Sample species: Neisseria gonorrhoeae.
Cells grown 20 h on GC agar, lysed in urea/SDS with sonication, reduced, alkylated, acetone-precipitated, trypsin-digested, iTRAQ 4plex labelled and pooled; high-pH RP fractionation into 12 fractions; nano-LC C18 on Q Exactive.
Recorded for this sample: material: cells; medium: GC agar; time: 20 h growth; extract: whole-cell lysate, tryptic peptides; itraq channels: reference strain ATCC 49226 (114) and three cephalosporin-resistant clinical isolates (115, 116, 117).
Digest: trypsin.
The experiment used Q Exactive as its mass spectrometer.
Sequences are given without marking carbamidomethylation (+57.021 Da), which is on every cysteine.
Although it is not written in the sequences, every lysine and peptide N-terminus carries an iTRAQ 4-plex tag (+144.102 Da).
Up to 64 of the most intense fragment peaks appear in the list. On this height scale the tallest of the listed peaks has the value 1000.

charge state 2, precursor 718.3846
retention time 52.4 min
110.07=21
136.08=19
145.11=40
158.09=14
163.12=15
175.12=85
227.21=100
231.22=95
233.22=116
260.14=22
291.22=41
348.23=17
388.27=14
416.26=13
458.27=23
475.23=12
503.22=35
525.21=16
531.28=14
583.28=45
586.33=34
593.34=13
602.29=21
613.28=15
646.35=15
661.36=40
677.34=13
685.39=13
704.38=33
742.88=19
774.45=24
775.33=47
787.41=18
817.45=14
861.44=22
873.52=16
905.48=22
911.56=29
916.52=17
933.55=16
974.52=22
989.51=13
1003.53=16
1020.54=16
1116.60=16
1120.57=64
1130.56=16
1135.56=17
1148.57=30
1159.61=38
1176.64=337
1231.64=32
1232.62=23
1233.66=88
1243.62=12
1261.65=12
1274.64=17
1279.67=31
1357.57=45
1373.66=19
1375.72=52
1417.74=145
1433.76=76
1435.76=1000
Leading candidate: DNEVLPVQSIR, carrying a sodium ion in place of a proton (+21.982 Da) at an undetermined site, probability 0.30
Labelled peaks: 175.12 = y(1)+; 911.56 = y(8)+; 1176.64 = y(10)+; 260.14 = b(1)+; 525.21 = b(3)+; 1148.57 = b(9)+; 1261.65 = b(10)+; 158.09 = y(1)-NH3+; 1159.61 = y(10)-NH3+; 1130.56 = b(9)-H2O+; 1120.57 = a(9)+; 1233.66 = a(10)+; 1435.76 = prec+; 145.11 = cleaved tag